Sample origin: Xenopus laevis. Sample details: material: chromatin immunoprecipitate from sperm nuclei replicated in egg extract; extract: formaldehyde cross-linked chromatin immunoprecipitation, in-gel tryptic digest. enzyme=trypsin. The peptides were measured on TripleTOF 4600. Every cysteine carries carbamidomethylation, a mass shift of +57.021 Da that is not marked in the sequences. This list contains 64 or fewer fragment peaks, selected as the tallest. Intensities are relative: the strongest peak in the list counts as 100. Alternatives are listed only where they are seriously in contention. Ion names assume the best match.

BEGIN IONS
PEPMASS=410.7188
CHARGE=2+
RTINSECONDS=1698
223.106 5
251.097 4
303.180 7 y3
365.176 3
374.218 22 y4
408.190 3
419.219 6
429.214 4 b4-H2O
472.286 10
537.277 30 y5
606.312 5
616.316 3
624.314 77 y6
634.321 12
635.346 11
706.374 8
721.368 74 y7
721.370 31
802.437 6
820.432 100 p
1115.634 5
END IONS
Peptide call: VPSYAAGR
Match confidence: almost certain, 99%
Precursor error: -1.0 ppm | Share of listed intensity explained: 74% | Cleavages seen: 5 of 7 | Observed mass: 819.423 Da | Order not shown by the fragments: A6-R8